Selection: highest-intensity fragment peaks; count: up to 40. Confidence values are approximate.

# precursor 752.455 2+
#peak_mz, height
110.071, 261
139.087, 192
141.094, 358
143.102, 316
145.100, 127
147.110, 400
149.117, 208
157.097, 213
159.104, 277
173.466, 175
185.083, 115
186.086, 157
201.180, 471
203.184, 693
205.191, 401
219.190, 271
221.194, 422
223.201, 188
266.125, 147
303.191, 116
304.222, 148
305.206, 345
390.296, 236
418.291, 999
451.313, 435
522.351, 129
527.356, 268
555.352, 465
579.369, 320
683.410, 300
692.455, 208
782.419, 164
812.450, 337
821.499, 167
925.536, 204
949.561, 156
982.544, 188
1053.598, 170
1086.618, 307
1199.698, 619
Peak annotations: 451.313 y1, 522.351 y2, 579.369 y3, 692.455 y4, 821.499 y5, 949.561 y6, 1086.618 y7, 418.291 b1, 555.352 b2, 683.410 b3, 812.450 b4, 925.536 b5, 982.544 b6, 1053.598 b7, 390.296 a1, 527.356 a2, 266.125 int HQ, 110.071 imm. H
ID: [iTRAQ8plex]-LHQELGAK[iTRAQ8plex] (almost certain)
PTMs: an iTRAQ 8-plex tag on the N-terminus and an iTRAQ 8-plex tag on K8 | Molecular formula: C53[13C]14H114N18[15N]2O18 | Calculated mass: 1502.9030 Da | Residues the ladder does not order: none

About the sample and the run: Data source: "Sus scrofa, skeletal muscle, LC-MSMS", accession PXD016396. Derived from Sus scrofa domesticus. Weaned piglets were fed a control diet (1.31% lysine), a lysine-deficient diet (0.83%), or a lysine-deficient diet followed by rescue with the control level, to test whether satellite cells and the mTORC1 pathway mediate lysine-driven muscle growth. Longissimus dorsi muscle from day 28 was analysed by 8-plex iTRAQ proteomics, with the three diet groups multiplexed in each run. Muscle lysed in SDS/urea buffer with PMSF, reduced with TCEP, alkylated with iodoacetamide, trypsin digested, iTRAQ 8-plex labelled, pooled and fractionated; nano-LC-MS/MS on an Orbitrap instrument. Conditions of this sample: run type: fraction series; strain: Duroc x Landrace x Large White crossbred; material: longissimus dorsi skeletal muscle; multiplexed diets: control (1.31% lysine), lysine deficiency (0.83% lysine), lysine rescue, pooled reference; fraction: 12. Proteins were cut into peptides with trypsin. MS2 spectra: HCD, acquired on Orbitrap Fusion.